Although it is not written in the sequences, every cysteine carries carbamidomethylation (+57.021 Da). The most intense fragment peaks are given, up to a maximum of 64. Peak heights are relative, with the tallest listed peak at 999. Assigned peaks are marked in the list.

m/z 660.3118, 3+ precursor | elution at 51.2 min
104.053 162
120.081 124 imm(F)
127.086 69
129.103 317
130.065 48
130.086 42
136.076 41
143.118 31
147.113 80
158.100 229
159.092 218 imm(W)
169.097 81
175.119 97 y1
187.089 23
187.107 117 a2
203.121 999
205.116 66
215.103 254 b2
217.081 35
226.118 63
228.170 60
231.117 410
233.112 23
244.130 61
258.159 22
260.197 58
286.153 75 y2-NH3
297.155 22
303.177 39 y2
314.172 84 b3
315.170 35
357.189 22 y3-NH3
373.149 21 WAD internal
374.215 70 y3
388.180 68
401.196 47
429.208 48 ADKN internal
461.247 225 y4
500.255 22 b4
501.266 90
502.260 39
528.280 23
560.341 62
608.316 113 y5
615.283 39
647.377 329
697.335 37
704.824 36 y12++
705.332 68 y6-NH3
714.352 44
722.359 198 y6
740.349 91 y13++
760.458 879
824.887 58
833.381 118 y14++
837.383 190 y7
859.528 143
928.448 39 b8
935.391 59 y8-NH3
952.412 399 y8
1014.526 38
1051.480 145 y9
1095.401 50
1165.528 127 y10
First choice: VDVWADKNVN[+0.9840]DNFSAQR 99%
Modifications: deamidation on N10; Molecular formula: C85H127N25O30; Theoretical neutral mass: 1977.9181 Da; Precursor error: -2.3 ppm; Explained intensity: 38%; Bonds covered: 14 of 16; Protein's organism: Clostridioides difficile; Measured neutral mass: 1977.914 Da; Order taken from the database: V1-D2, D6-K7

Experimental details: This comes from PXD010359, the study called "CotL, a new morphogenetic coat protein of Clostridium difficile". The biological source of the sample is Clostridioides difficile 630. Experimental condition: strain: 630; material: spores; extract: total spore proteins, urea 8 M. Cleavage enzyme: trypsin. Acquisition details: instrument Q Exactive HF, fragmentation HCD.